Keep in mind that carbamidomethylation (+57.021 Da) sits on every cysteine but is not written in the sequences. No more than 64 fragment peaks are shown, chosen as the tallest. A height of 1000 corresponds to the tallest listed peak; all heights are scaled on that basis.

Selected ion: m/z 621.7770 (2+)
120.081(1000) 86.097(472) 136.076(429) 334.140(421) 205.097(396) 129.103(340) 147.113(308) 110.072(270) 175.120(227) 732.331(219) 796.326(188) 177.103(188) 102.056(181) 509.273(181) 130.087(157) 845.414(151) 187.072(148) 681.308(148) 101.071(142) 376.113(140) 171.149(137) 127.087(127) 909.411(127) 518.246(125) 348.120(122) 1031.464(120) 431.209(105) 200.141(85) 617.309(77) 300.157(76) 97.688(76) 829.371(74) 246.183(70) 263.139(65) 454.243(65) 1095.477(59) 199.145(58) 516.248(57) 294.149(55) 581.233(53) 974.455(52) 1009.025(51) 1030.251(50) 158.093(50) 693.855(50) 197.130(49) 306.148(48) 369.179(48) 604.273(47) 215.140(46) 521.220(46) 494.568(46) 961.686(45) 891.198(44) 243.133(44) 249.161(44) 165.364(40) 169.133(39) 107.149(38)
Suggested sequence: FGELDYSHM[Oxidation]K [99%]
Elemental formula: C55H79N13O18S; Cleavages seen: 9 of 9; Measured neutral mass: 1241.539 Da; Order taken from the database: none
Identified fragments: 147.113 -> y1, 294.149 -> y2, 431.209 -> y3, 518.246 -> y4, 681.308 -> y5, 796.326 -> y6, 909.411 -> y7, 1095.477 -> y9, 205.097 -> b2, 334.140 -> b3, 129.103 -> y1-H2O, 130.087 -> y1-NH3, 454.243 -> y4-CH4SO, 617.309 -> y5-CH4SO, 732.331 -> y6-CH4SO, 845.414 -> y7-CH4SO, 974.455 -> y8-CH4SO, 177.103 -> a2, 306.148 -> a3, 187.072 -> GE internal, 215.140 -> EL-CO internal, 243.133 -> EL internal, 300.157 -> GEL internal, 86.097 -> Imm-L/I, 102.056 -> Imm-E, 110.072 -> Imm-H, 120.081 -> Imm-F, 136.076 -> Imm-Y

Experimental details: Organism: Enterobacter cloacae. Experimental condition: strain: ATCC 23355; material: cell lysate; extract: streptavidin enrichment of click-labelled proteins. Digestion of the proteins employed trypsin. The experiment used Q Exactive Plus as its mass spectrometer. The peak lists were processed by MaxQuant, which moves fragments of known charge to their 1+ m/z.